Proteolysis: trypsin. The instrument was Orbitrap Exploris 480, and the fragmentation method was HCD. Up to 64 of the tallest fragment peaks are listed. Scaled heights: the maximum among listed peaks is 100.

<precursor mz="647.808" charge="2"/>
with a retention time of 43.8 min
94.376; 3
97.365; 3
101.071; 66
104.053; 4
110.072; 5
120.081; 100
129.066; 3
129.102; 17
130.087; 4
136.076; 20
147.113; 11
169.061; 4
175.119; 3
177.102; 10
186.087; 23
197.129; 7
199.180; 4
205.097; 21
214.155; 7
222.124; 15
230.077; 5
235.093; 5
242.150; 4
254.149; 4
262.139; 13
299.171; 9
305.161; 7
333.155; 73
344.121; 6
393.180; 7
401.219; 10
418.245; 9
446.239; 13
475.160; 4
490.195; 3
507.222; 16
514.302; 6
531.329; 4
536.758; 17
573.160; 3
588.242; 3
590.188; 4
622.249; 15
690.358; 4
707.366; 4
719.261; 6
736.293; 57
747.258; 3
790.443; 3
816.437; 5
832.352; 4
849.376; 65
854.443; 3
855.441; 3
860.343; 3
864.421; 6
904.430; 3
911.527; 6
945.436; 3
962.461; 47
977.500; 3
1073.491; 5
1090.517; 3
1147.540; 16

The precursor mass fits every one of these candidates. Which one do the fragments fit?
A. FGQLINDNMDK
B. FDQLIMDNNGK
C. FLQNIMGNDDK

Answer: A

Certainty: 99%
Fragment matches: 101.071: Q immonium | 104.053: M immonium | 120.081: F immonium | 129.102: y1-H2O+ | 130.087: y1-NH3+ | 147.113: y1+ | 177.102: a2+ | 186.087: int. GQ | 205.097: b2+ | 214.155: int. QL-CO | 230.077: int. ND | 242.150: int. QL | 262.139: y2+ | 299.171: int. GQL | 305.161: a3+ | 333.155: b3+ | 344.121: int. NDN | 393.180: y3+ | 418.245: a4+ | 446.239: b4+ | 475.160: int. NDNM | 490.195: y4-NH3+ | 507.222: y4+ | 536.758: y9-H2O++ | 622.249: y5+ | 719.261: y6-NH3+ | 736.293: y6+ | 832.352: y7-NH3+ | 849.376: y7+ | 945.436: y8-NH3+ | 962.461: y8+ | 1073.491: y9-NH3+ | 1090.517: y9+ | 1147.540: y10+